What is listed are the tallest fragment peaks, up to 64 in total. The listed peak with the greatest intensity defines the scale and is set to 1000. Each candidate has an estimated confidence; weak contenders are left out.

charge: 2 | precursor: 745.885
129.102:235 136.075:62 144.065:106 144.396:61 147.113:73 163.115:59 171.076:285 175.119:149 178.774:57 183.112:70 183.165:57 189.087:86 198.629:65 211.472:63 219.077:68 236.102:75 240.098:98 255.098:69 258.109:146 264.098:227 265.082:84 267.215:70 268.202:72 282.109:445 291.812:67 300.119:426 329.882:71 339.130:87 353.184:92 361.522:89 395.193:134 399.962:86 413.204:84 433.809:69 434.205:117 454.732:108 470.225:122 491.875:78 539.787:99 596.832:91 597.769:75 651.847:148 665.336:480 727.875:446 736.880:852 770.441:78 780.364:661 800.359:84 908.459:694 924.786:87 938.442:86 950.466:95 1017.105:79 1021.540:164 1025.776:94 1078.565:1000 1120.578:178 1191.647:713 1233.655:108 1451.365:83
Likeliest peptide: [Acetyl]-EQLGLKDNQTFR
Match probability: 0.70
Alternative assignments: none found
Fragment assignments: {"y1+": 175.119, "y5+": 665.336, "y6+": 780.364, "y7+": 908.459, "y7++": 454.732, "y8+": 1021.540, "y9+": 1078.565, "y9++": 539.787, "y10+": 1191.647, "b2+": 300.119, "b3+": 413.204, "b4+": 470.225, "y11-NH3++": 651.847, "b2-H2O+": 282.109, "b3-H2O+": 395.193, "a1+": 144.065, "prec-H2O++": 736.880}

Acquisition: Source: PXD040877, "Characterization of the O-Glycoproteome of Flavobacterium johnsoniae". Taxon: Flavobacterium johnsoniae UW101. Recorded for this sample: strain: UW101; extract: SDS-PAGE gel bands, trypsin digest. The enzyme used for digestion was trypsin. Instrument of acquisition: Orbitrap Fusion Lumos.